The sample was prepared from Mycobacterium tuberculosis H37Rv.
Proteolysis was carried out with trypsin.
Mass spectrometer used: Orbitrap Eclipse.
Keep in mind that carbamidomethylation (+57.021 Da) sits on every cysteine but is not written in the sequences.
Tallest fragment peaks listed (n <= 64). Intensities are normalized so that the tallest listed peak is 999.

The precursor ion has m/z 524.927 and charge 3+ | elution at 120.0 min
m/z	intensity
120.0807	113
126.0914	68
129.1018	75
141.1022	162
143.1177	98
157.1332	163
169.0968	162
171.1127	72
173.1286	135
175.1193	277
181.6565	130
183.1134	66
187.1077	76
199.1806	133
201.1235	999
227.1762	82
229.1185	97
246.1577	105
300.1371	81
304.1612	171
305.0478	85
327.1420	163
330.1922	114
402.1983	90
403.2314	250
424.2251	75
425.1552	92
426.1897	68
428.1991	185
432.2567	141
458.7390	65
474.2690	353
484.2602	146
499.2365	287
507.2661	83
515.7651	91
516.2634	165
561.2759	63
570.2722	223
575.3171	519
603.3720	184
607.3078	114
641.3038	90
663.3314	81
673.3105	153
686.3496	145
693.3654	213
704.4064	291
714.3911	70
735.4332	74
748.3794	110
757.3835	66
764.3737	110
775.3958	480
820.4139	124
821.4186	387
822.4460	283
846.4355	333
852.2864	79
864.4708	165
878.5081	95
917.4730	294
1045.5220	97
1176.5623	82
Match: DLPAMQAAAETAVER [high, 99%]
PTMs: none | Chemical formula: C65H109N19O24S | Matched intensity: 46% | Protein: Probable oxidoreductase (Rv2129c, O33263) | Protein's organism: Mycobacterium tuberculosis
Marked peaks: 175.1193: y1 +R | 304.1612: y2 +E | 403.2314: y3 +V | 474.2690: y4 +A | 575.3171: y5 +T | 775.3958: y7 +AE | 846.4355: y8 +A | 917.4730: y9 +A | 1045.5220: y10 +Q | 1176.5623: y11 +M | 229.1185: b2 +DL | 686.3496: y6-H2O | 757.3835: y7-H2O | 201.1235: a2 | 300.1371: internal-PAM | 428.1991: internal-PAMQ | 499.2365: internal-PAMQA | 570.2722: internal-PAMQAA